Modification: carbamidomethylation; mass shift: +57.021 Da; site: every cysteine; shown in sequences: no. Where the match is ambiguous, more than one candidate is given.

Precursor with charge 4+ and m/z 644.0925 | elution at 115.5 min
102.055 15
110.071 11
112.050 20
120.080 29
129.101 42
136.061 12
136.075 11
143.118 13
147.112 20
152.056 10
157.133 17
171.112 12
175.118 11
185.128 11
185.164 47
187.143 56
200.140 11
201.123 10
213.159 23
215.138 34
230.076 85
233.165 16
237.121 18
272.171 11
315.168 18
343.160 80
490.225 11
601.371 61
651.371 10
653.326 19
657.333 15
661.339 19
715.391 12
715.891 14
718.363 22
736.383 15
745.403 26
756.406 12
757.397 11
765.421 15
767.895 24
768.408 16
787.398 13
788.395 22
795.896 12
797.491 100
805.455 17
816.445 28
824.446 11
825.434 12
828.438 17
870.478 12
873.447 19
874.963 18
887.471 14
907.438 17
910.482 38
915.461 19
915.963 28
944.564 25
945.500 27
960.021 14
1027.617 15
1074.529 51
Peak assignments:
y1: 147.112
y7: 736.383
y8: 873.447
y12++: 653.326
y15++: 795.896
y23+++: 825.434
b2: 213.159
b7: 757.397
b8: 870.478
y1-H2O: 129.101
y7-H2O: 718.363
b17-H2O++: 910.482
a2: 185.164
imm H: 110.071
imm F: 120.080
Best candidate: VLN(-17.03)DKFGILDGLMTTVHSTTATQK
ID confidence: 35%
Precursor neutral mass: 2572.341 Da

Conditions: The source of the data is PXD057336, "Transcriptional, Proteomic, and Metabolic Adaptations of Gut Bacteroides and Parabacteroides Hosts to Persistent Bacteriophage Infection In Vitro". Proteolysis was carried out with trypsin. MS instrument: Orbitrap Exploris 480 | fragmentation: HCD.